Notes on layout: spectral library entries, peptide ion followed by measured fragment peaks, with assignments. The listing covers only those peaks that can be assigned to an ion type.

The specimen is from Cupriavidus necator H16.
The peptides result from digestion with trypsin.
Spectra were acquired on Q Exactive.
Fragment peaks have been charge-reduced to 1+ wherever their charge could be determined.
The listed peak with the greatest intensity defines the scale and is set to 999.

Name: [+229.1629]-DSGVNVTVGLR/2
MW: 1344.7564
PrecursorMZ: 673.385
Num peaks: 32
112.088 23 imm. R-NH3
158.094 58 y1-NH3
175.120 198 y1
230.172 217 intact tag
258.146 20 internal-TVG
271.178 19 y2-NH3
288.205 11 y2
328.200 44 y3-NH3
345.199 89 b1
345.226 22 y3
404.237 20 a2
427.269 14 y4-NH3
429.268 20 y8++
432.231 23 b2
444.296 18 y4
489.253 50 b3
545.343 19 y5
560.327 29 a4
588.321 68 b4
644.413 13 y6
702.364 159 b5
741.427 13 y7-NH3
758.454 24 y7
773.438 20 a6
801.433 84 b6
884.469 40 b7-H2O
902.481 84 b7
914.545 33 y9
983.531 32 b8-H2O
1001.576 148 y10
1058.570 45 b9
1345.769 999 precursor
Reliability: 99%

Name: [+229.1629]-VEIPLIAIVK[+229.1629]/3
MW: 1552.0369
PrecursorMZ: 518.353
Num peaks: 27
157.135 158 internal-IA-CO
183.150 30 internal-IP-CO
185.130 78 internal-IA
185.166 49 internal-IV-CO
211.145 26 internal-IP
213.161 14 internal-IV
230.172 235 intact tag
301.246 45 a1
324.229 14 internal-IPL
329.241 96 b1
359.251 12 y1-NH3
376.278 643 y1
430.287 30 a2
458.283 417 b2
475.346 799 y2
543.373 95 a3
553.356 14 b3-H2O
571.368 880 b3
588.431 296 y3
659.468 306 y4
668.420 330 b4
753.510 132 a5
772.552 47 y5
781.504 999 b5
866.597 16 a6
894.588 112 b6
965.624 95 b7
Reliability: 99%

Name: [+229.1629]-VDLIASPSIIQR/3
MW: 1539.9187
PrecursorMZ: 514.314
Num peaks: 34
101.072 49 imm. Q
112.088 50 imm. R-NH3
157.098 122 internal-SP-CO
158.093 50 y1-NH3
159.077 34 internal-AS
167.082 94 internal-SP-H2O
173.129 36 internal-SI-CO
175.120 302 y1
185.093 140 internal-SP
201.124 41 internal-SI
230.171 283 intact tag
242.151 55 internal-IQ
280.167 64 internal-PSI-H2O
286.153 86 y2-NH3
298.178 75 internal-PSI
301.245 45 a1
303.179 71 y2
329.240 80 b1
399.236 39 y3-NH3
416.264 188 y3
444.267 904 b2
529.352 248 y4
557.352 999 b3
616.380 439 y5
642.440 84 a4
670.436 507 b4
696.408 31 y6-NH3
713.432 713 y6
741.473 234 b5
800.463 146 y7
810.498 33 b6-H2O
828.506 49 b6
853.489 64 y8-H2O
871.502 160 y8
Reliability: 99%

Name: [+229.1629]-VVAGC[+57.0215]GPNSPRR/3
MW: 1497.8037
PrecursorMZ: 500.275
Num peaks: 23
112.088 104 imm. R-NH3
133.044 121 imm. C(cam)
158.094 32 y1-NH3
175.120 312 y1
214.641 31 y3++
230.172 285 intact tag
301.245 87 a1
329.241 183 b1
411.245 50 y3-NH3
428.273 25 y3
428.309 191 b2
498.280 60 y4-NH3
515.307 47 y4
556.368 195 b4
612.322 78 y5-NH3
662.856 24 b11++
709.377 106 y6-NH3
716.397 70 b5
726.404 37 y6
783.426 50 y7
1071.514 88 y10
1170.585 111 y11
1498.809 999 precursor
Reliability: 99%